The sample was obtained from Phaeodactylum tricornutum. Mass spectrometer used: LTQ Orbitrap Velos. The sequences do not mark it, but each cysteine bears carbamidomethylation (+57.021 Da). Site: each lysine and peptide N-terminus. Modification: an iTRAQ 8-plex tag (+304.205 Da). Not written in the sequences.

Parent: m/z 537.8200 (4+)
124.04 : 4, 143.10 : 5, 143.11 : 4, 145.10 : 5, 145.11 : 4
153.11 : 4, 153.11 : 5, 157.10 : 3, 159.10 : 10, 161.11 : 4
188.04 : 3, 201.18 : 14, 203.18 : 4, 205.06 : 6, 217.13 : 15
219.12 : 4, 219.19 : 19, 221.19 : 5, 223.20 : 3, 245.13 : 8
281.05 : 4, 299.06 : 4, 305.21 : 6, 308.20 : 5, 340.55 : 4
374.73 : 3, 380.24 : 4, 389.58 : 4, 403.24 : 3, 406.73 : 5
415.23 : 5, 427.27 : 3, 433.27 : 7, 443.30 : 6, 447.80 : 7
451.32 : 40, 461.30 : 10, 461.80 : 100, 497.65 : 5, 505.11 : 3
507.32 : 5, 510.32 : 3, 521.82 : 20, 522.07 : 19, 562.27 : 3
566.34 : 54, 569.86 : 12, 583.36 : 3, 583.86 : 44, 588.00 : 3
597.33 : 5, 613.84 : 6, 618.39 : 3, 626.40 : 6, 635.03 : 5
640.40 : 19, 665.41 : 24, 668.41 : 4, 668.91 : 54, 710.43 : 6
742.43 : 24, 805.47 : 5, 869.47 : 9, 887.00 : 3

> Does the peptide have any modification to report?
Yes. Modification(s): oxidation on M8.

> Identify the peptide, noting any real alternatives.
QGKPFLGM(ox)VDK - very strong, 99%

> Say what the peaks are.
| m/z | ion |
|---|---|
| 461.80 | b3++ |
| 566.34 | y2+ |
| 668.91 | b7++ |
| 583.86 | b5++ |
| 451.32 | y1+ |
| 665.41 | y3+ |
| 742.43 | b8++ |
| 521.82 | precursor-CH4SO++++ |
| 522.07 | precursor-CH4SO++++ M+1 |
| 640.40 | b6++ |
| 217.13 | internal PF-CO |
| 869.47 | y5+ |
| 245.13 | internal PF |
| 433.27 | b1+ |
| 305.21 | tag ion |
| 613.84 | y8++ |
| 205.06 | internal GM(ox) |
| 415.23 | internal PFLG |
| 805.47 | y5-CH4SO+ |
| 406.73 | y4++ |
| 562.27 | internal PFLGM(ox) |
| 374.73 | y4-CH4SO++ |
| 510.32 | b4++ |

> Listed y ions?
y1, y2, y3, y4, y5 and y8.

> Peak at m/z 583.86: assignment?
m/z 583.86, ion b5++, the first 5 residues (QGKPF), charge 2+.

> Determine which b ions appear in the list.
b1, b3, b4, b5, b6, b7 and b8.